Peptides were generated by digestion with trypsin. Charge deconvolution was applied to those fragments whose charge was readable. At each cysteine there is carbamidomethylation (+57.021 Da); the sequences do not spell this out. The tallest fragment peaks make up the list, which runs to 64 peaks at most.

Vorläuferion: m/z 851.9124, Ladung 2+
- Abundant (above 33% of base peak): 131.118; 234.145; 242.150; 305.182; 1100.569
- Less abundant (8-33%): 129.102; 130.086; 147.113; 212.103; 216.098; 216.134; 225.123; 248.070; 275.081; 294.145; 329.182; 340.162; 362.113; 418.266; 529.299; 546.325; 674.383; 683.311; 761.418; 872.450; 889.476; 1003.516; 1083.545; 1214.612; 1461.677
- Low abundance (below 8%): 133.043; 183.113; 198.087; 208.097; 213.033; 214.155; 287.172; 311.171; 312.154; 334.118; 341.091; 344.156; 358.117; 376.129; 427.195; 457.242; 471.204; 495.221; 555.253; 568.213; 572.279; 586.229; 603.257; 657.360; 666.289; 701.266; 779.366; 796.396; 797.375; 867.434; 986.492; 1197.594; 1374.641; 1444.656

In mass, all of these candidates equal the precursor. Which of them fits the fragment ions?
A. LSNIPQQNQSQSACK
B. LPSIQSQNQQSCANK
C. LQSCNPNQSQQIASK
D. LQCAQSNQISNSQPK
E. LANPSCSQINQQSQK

The answer is C. The b and y ion matches total 1 for A, 1 for B, 16 for C, 3 for D and 1 for E.

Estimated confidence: 99%
Annotated peaks: y1-H2O = 129.102, y1-NH3 = 130.086, immonium C(cam) = 133.043, y1 = 147.113, internal QS-H2O = 198.087, internal NP = 212.103, a2 = 214.155, internal QS = 216.098, y2-H2O = 216.134, b2-NH3 = 225.123, y2 = 234.145, b2 = 242.150, internal SC = 248.070, internal CN = 275.081, y3-H2O = 287.172, y3 = 305.182, b3-H2O = 311.171, b3-NH3 = 312.154, b3 = 329.182, internal PNQ = 340.162, internal QSQ = 344.156, internal QSC-H2O = 358.117, internal SCN = 362.113, internal QSC = 376.129, y4 = 418.266, internal PNQS = 427.195, internal SQQI = 457.242, b4-H2O = 471.204, y5-NH3 = 529.299, y5 = 546.325, internal PNQSQ = 555.253, b5-NH3 = 586.229, b5 = 603.257, y6-NH3 = 657.360, y6 = 674.383, internal PNQSQQ = 683.311, y7 = 761.418, y8-NH3 = 872.450, y8 = 889.476, y9-NH3 = 986.492, y9 = 1003.516, y10-NH3 = 1083.545, y10 = 1100.569, y11-NH3 = 1197.594, y11 = 1214.612, y12 = 1374.641, y13-NH3 = 1444.656, y13 = 1461.677